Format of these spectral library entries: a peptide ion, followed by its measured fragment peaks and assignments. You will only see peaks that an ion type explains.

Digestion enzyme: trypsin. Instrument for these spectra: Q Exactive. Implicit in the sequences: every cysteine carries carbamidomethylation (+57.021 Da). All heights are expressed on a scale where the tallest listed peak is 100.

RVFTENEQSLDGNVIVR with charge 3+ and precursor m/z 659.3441
173.128	8	int(SL-CO)
175.119	33	y1
201.123	8	int(SL)
219.149	19	int(VF-CO)
226.082	16	int(EN-H2O)
244.092	8	int(EN)
247.144	8	int(VF)
256.177	4	b2
271.139	8	int(GNV)
274.186	11	y2
375.248	7	a3
387.270	14	y3
403.244	23	b3
486.277	11	b4-H2O
486.339	10	y4
504.291	13	b4
600.385	4	y5
605.339	15	a5
633.335	48	b5
657.404	100	y6
719.381	5	a6
747.378	78	b6
755.412	4	y7-NH3
772.429	95	y7
848.426	32	a7
859.396	4	b7-NH3
876.422	44	b7
885.516	41	y8
972.551	58	y9
1063.515	5	a9
1073.501	24	b9-H2O
1091.505	7	b9
Assignment confidence: 0.99

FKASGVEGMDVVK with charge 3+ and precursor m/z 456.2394
173.128	29	y3++
228.170	11	y2-H2O
246.180	93	y2
276.170	23	b2
287.171	12	int(KAS)
304.096	100	int(GMD)
345.249	25	y3
403.165	35	int(GMDV)
460.277	83	y4
491.261	59	b5
590.329	56	b6
648.339	92	y6
759.366	59	b8-NH3
777.380	16	y7
Assignment confidence: 0.99

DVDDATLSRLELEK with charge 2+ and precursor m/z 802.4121
187.108	100	a2
187.144	6	int(TL-CO)
215.102	31	b2
215.139	6	int(TL)
231.062	7	int(DD)
243.134	7	int(LE)
258.144	19	y2-H2O
276.155	13	y2
302.098	8	int(DDA)
330.130	12	b3
389.239	13	y3
445.154	10	b4
516.194	5	b5
617.236	5	b6
856.486	3	y7-H2O
874.499	36	y7
969.563	9	y8-H2O
973.456	6	b9
987.582	38	y8
1088.632	50	y9
1159.673	49	y10
1215.579	48	b11
1328.671	17	b12
1389.724	25	y12
1429.714	6	a13
1430.718	8	a13 isotope
1457.716	7	b13
1488.788	7	y13
1603.820	21	precursor
Assignment confidence: 0.99

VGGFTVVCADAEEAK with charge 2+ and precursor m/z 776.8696
157.096	13	b2
201.123	15	y2-NH3
214.118	12	b3
218.149	10	y2
262.118	7	int(GGF)
329.181	13	y3-H2O
347.100	17	int(CAD)
347.189	9	y3
444.221	31	b5-H2O
462.227	13	b5
543.290	9	b6-H2O
547.269	45	y5
662.295	14	y6
893.370	64	y8
992.433	100	y9
Assignment confidence: 0.99

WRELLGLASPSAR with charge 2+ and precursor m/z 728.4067
175.119	7	y1
315.178	2	y3-H2O
326.160	9	b2-NH3
343.188	3	b2
413.214	7	y4-NH3
430.238	1	y4
455.204	2	b3-NH3
588.312	3	y6
755.421	2	b6
758.413	16	y8
868.504	3	b7
871.503	2	y9
911.553	2	a8
939.533	3	b8
984.591	3	y10
998.582	3	a9
1026.576	2	b9
1113.629	12	y11
1455.805	100	precursor
Assignment confidence: 0.99